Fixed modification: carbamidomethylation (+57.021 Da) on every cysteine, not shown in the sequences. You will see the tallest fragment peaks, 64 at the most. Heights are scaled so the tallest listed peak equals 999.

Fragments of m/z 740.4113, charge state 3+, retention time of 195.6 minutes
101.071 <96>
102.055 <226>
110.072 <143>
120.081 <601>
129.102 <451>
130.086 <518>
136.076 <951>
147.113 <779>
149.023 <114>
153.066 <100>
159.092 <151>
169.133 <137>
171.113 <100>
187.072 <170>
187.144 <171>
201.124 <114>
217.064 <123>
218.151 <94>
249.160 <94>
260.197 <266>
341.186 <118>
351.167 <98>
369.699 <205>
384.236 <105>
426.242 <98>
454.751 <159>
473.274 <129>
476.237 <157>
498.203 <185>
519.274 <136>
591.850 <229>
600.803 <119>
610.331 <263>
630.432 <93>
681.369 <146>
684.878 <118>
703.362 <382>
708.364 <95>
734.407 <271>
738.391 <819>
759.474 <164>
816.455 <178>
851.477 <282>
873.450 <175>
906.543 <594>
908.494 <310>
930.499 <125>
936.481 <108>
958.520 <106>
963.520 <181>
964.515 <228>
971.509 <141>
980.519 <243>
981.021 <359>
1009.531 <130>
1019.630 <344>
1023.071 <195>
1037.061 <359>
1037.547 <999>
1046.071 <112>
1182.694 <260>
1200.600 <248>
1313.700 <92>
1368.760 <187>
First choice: RLGGPEAGLGEYLFERLTLK
ID confidence: firm
Other contenders: n/a
Chemical formula: C101H163N27O29
Monoisotopic mass: 2218.2110 Da
Precursor mass error: +0.5 ppm
Backbone bonds with an ion: 14 of 19
Protein: Ferritin light chain (FTL, P02792)
Location: 154-173
Organism: Homo sapiens
Neutral mass: 2218.212 Da
Residues whose order the peaks leave open: R1-G4, P5-E6, L17-T18
Marked peaks:
imm. E 102.055
imm. F 120.081
y1-H2O 129.102
y1-NH3 130.086
imm. Y 136.076
y1 147.113
internal-LG 171.113
internal-GE 187.072
y2 260.197
b7^2 341.186
b8^2 369.699
b4 384.236
b9^2 426.242
b10^2 454.751
b11^2 519.274
y9^2 591.850
b12^2 600.803
b6 610.331
y5 630.432
b7 681.369
y11^2 684.878
precursor-H2O^3 734.407
b8 738.391
y6 759.474
b9 851.477
b16^2 873.450
y7 906.543
b10 908.494
b18-H2O^2 971.509
b18^2 980.519
b18^2+i 981.021
y8 1019.630
y19-H2O^2 1023.071
b19^2 1037.061
b11 1037.547
y9 1182.694
b12 1200.600
b13 1313.700
y11 1368.760

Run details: Sample species: Homo sapiens. Recorded for this sample: method: Q Exactive, LC-MS/MS. The data were collected using HCD fragmentation.